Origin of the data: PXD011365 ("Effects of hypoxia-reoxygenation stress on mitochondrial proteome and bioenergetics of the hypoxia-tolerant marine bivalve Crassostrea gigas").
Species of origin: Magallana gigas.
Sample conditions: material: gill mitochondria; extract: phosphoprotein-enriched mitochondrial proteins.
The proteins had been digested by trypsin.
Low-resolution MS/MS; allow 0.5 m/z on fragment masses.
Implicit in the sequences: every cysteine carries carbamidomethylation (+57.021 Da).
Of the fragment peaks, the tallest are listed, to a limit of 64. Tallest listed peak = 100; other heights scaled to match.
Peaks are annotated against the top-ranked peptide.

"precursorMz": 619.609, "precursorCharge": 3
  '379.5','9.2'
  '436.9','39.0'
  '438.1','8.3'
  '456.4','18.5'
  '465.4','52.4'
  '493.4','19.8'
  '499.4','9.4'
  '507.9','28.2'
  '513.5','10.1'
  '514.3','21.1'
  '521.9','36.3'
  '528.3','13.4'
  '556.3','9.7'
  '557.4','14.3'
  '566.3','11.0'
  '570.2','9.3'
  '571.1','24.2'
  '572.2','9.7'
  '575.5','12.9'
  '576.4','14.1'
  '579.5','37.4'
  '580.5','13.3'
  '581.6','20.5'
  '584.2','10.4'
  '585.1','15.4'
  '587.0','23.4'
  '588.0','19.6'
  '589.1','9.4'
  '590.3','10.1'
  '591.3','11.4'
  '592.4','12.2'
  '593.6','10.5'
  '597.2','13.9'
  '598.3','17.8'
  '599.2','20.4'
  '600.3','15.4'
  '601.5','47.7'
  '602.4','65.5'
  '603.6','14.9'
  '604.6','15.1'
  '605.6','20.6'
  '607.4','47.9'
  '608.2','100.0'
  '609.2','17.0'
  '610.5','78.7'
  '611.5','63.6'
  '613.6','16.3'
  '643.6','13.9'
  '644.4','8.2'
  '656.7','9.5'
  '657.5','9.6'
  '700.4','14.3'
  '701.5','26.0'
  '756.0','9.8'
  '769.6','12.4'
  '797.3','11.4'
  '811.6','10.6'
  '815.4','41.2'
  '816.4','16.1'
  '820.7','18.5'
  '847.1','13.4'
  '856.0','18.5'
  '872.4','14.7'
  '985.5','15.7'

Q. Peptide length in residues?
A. 16 residues in total.

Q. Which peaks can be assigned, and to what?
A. y6 700.4; y7 815.4; y9 985.5; y9^2 493.4; y11^2 608.2; y14^2 769.6; b4 514.3; b6^2 379.5; b7 872.4; b7^2 436.9; b9^2 521.9; b10^2 579.5; b12^2 701.5; b14^2 820.7; b15^2 856.0; y7 13C 816.4

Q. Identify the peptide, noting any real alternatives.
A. YRGHENDGLDEDHTAK (prob. 99%)

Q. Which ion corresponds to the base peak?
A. The peak at m/z 608.2 belongs to y11^2, i.e. the last 11 residues (NDGLDEDHTAK), charge 2+.

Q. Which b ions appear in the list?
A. b4, b6, b7, b9, b10, b12, b14 and b15.

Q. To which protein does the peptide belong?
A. Uncharacterized protein (CGI_10027089, K1QJG6), residues 419 to 434.

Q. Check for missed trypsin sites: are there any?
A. 1, after R2.